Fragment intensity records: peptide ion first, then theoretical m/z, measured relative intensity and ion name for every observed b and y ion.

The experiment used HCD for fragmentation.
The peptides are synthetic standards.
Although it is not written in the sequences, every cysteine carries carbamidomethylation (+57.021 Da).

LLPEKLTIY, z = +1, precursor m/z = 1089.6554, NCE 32
227.175: 15 b2
295.165: 3 y2
324.228: 5 b3
453.271: 6 b4
581.366: 35 b5
637.392: 31 y5
694.450: 100 b6
795.497: 80 b7
863.487: 71 y7
908.582: 34 b8
976.571: 4 y8

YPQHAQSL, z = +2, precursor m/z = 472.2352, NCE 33
110.071: 26 H immonium
132.102: 76 y1
219.134: 100 y2
261.123: 13 b2
263.624: 8 b4++
299.143: 7 b5++
347.193: 5 y3
363.172: 68 b6++
389.182: 7 b3
390.704: 40 y7++
406.688: 7 b7++
526.241: 25 b4
555.289: 29 y5
597.278: 39 b5
683.347: 8 y6
725.337: 31 b6
780.400: 60 y7
812.369: 10 b7

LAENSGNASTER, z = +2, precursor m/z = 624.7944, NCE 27
175.119: 15 y1
185.128: 92 b2
304.162: 12 y2
314.171: 36 b3
405.209: 23 y3
411.191: 6 y8++
428.214: 13 b4
468.212: 10 y9++
492.241: 70 y4
532.734: 36 y10++
563.278: 51 y5
568.252: 25 y11++
572.267: 4 b6
677.321: 32 y6
686.310: 3 b7
734.343: 96 y7
757.348: 6 b8
821.375: 86 y8
844.380: 2 b9
935.418: 100 y9
1064.460: 70 y10
1135.497: 20 y11

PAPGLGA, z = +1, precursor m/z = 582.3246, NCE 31
169.097: 5 b2
260.160: 4 y3
317.182: 4 y4
323.171: 5 b4
414.235: 100 y5
436.255: 7 b5
485.272: 6 y6
493.277: 2 b6

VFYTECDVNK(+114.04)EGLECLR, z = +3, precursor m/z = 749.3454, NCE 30
175.119: 19 y1
247.144: 72 b2
288.203: 9 y2
410.207: 7 b3
448.234: 31 y3
511.255: 3 b4
559.785: 10 y8++
577.276: 38 y4
616.806: 8 y9++
640.298: 1 b5
666.340: 6 y10++
690.360: 15 y5
723.854: 3 y11++
747.382: 100 y6
803.869: 18 y12++
868.391: 10 y13++
876.424: 64 y7
915.355: 3 b7
918.914: 17 y14++
1000.446: 20 y15++
1014.424: 1 b8
1073.980: 4 y16++
1118.562: 18 y8
1232.605: 31 y9
1331.674: 9 y10
1446.701: 8 y11
1606.731: 4 y12
1735.774: 1 y13

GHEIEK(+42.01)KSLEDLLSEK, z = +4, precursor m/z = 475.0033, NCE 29
147.113: 31 y1
195.088: 32 b2
238.639: 12 y4++
276.155: 12 y2
295.181: 2 y5++
324.130: 27 b3
363.187: 100 y3
437.214: 15 b4
476.271: 90 y4
532.790: 10 b9++
566.257: 14 b5
589.356: 11 y5
597.312: 17 b10++
654.825: 91 b11++
704.383: 11 y6
711.367: 12 b12++
736.362: 23 b6
864.457: 5 b7

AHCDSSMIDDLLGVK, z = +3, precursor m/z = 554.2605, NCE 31
147.113: 9 y1
209.103: 12 b2
246.181: 4 y2
303.203: 22 y3
369.134: 6 b3
395.136: 1 b7++
416.287: 15 y4
436.758: 4 y8++
484.161: 10 b4
529.371: 15 y5
571.193: 7 b5
644.398: 23 y6
658.225: 34 b6
759.425: 100 y7
789.265: 41 b7
872.509: 38 y8
902.349: 2 b8
1003.549: 4 y9
1132.403: 4 b10
1245.487: 1 b11

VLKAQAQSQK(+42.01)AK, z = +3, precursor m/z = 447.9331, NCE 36
147.113: 22 y1
213.160: 20 b2
218.150: 32 y2
306.197: 4 b6++
341.255: 2 b3
388.255: 72 y3
412.292: 12 b4
516.314: 19 y4
540.350: 10 b5
565.320: 33 y10++
603.346: 100 y5
611.388: 11 b6
621.862: 9 y11++
731.405: 17 y6
802.442: 30 y7
930.500: 11 y8
1001.537: 32 y9

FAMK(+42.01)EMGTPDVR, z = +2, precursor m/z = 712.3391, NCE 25
175.119: 10 y1
219.113: 26 b2
274.187: 55 y2
350.153: 7 b3
389.214: 5 y3
486.267: 70 y4
520.259: 28 b4
537.766: 24 y9++
587.315: 19 y5
603.286: 73 y10++
638.805: 6 y11++
644.336: 75 y6
649.301: 27 b5
775.377: 79 y7
780.342: 16 b6
837.363: 6 b7
904.419: 100 y8
938.411: 15 b8
1074.525: 39 y9
1150.491: 5 b10
1205.565: 20 y10
1249.559: 1 b11
1276.602: 2 y11